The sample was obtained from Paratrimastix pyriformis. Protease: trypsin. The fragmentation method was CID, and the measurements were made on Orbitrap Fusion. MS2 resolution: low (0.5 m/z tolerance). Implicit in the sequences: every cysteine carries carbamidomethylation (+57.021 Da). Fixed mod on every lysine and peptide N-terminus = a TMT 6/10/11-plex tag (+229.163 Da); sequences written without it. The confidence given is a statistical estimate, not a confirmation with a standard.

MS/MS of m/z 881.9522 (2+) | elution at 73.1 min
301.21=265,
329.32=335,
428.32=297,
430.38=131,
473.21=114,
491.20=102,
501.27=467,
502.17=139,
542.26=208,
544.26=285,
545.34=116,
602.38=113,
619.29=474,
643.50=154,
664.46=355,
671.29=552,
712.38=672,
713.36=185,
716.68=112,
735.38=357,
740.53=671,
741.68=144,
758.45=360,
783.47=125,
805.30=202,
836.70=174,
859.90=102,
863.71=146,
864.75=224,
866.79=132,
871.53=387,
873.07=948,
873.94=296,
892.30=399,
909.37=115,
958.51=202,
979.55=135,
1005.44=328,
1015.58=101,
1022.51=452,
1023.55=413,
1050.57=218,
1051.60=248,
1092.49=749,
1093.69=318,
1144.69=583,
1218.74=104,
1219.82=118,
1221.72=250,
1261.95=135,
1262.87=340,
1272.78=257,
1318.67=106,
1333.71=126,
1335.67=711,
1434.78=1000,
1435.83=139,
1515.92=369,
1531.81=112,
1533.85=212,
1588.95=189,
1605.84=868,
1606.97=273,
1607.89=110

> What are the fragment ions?
301.21	a1
329.32	b1
428.32	b2
473.21	y4-H2O
491.20	y4
542.26	b3
602.38	y5-NH3 or y11-H2O++
619.29	y5
643.50	a4
671.29	b4
740.53	b5-H2O
741.68	b5-H2O isotope
758.45	b5
805.30	y7
871.53	b6
873.07	parent-H2O++
892.30	y8
958.51	b7
1005.44	y9
1015.58	b8
1092.49	y10
1093.69	y10 isotope
1144.69	b9
1221.72	y11
1272.78	b10
1318.67	y12-NH3
1335.67	y12
1434.78	y13
1435.83	y13 isotope
1531.81	b12
1588.95	b13

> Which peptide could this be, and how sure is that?
VVNESLSGEQCVGR
Estimated probability: 99%

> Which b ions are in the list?
b1, b2, b3, b4, b5, b6, b7, b8, b9, b10, b12 and b13.

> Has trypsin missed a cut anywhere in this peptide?
None.

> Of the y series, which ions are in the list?
y4, y5, y7, y8, y9, y10, y11, y12 and y13.